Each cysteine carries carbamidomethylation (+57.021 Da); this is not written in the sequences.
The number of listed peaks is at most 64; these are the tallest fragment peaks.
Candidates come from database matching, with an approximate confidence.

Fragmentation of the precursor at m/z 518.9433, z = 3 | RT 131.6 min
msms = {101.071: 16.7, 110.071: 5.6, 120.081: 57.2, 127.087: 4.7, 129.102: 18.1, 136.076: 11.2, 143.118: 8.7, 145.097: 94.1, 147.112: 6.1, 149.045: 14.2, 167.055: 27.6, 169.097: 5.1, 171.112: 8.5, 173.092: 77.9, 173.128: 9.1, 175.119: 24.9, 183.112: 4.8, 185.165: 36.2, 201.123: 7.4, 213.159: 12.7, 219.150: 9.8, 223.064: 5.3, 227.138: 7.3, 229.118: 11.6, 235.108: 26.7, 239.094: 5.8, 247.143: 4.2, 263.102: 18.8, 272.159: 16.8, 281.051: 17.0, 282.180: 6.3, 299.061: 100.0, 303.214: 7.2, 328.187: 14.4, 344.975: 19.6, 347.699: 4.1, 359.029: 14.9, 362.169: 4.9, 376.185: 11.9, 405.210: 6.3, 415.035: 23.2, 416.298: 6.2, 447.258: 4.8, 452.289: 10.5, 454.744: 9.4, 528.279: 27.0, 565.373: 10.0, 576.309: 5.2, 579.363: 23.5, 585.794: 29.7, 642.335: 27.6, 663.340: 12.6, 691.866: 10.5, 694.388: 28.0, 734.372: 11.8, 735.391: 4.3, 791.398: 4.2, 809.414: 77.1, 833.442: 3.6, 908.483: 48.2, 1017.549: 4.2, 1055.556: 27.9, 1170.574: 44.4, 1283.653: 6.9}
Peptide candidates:
#1 TAVLDFVDDYLKR, 99%
Calculated monoisotopic mass: 1553.8090 Da
Error: -0.6 ppm
Protein's organism: Mus musculus
Order not shown by the fragments: T1-A2
Assignments: 120.08 is Imm-F, 136.08 is Imm-Y, 143.12 is int(AV-CO), 145.10 is a2, 171.11 is int(AV), 173.09 is b2, 175.12 is y1, 185.17 is int(VL-CO), 201.12 is int(LD-CO), 213.16 is int(VL), 219.15 is int(FV-CO), 229.12 is int(LD), 235.11 is int(DF-CO), 247.14 is int(FV), 263.10 is int(DF), 272.16 is b3, 303.21 is y2, 328.19 is int(VLD), 347.70 is y5++, 362.17 is int(DFV), 376.19 is int(LDF), 405.21 is y6++, 416.30 is y3, 454.74 is y7++, 528.28 is y8++, 579.36 is y4, 585.79 is y9++, 642.34 is y10++, 691.87 is y11++, 694.39 is y5, 791.40 is y6-H2O, 809.41 is y6, 908.48 is y7, 1055.56 is y8, 1170.57 is y9, 1283.65 is y10

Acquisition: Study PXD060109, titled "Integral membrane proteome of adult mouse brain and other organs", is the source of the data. Sample origin: Mus musculus. Digestion protease: trypsin.